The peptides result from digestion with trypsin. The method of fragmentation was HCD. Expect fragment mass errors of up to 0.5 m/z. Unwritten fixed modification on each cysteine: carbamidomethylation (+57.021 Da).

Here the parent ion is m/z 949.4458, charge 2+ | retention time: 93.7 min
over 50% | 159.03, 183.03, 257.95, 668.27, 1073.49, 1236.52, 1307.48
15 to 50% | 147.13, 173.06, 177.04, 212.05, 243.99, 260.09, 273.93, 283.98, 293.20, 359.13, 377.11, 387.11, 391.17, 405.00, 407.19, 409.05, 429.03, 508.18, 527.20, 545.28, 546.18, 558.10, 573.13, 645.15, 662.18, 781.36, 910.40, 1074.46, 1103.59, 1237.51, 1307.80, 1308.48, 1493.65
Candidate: EAGFWAYYEICTFLK (confidence 0.99)
Modifications: only the fixed ones; Calculated monoisotopic mass: 1896.8757 Da; Explained intensity: 70%; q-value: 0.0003
Assigned peaks: 147.13 (y1); 260.09 (y2); 407.19 (y3); 508.18 (y4); 668.27 (y5); 781.36 (y6); 910.40 (y7); 1073.49 (y8); 1236.52 (y9); 1307.48 (y10); 1493.65 (y11); 257.95 (b3); 405.00 (b4); 662.18 (b6); 183.03 (b2-18); 387.11 (b4-18); 573.13 (b5-18); 173.06 (a2); 377.11 (a4); 645.15 (b6-17 or y10-18^2); 159.03 (Imm-W); 1074.46 (y8 isotope); 1237.51 (y9 isotope)